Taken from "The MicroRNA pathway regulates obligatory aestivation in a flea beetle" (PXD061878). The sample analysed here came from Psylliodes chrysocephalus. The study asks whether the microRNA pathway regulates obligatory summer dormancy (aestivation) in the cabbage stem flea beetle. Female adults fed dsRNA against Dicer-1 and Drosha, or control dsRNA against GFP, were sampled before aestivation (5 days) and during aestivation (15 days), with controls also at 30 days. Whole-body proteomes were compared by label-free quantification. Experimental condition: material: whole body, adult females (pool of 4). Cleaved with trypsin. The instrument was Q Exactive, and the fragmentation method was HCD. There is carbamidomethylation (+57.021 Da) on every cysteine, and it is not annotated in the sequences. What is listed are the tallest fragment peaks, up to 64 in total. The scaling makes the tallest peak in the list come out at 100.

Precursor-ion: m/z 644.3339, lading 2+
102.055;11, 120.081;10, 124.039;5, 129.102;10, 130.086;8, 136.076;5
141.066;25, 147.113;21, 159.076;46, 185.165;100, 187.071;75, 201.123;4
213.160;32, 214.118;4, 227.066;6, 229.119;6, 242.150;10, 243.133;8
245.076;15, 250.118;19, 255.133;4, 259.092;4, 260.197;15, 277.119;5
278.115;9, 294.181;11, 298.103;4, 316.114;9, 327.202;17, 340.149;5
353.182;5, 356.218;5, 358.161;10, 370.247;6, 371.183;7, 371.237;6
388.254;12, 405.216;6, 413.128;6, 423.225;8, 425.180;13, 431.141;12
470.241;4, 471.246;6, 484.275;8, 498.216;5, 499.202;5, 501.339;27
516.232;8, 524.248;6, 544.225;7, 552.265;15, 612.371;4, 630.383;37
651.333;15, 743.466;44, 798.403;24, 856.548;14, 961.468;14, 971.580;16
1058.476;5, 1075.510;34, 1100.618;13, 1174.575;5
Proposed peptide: LVNYFVEEFK
Confidence in the match: confident
Intensity explained: 42% | Bond coverage: 9 of 9 | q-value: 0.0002 | Organism: Psylliodes chrysocephalus | Precursor neutral mass: 1286.653 Da
Annotated peaks:
y1 147.113
y2 294.181
y3 423.225
y4 552.265
y5 651.333
y6 798.403
y7 961.468
y8 1075.510
y9 1174.575
b2 213.160
b3 327.202
y1-H2O 129.102
y1-NH3 130.086
y3-H2O 405.216
y8-NH3 1058.476
a2 185.165
int(VEE-H2O) 340.149
int(VEE) 358.161
int(NYF) 425.180
int(VNYF) 524.248
immonium E 102.055
immonium F 120.081
immonium Y 136.076
Apparently also in the isolation window: GEEDLLELQIK, charge 2, m/z 643.85; its peaks: b2 187.071, y2 260.197, b3 316.114, y3 388.254, b4 431.141, y4 501.339, b5 544.225, y5 630.383, y6 743.466, y7 856.548, y8 971.580, y9 1100.618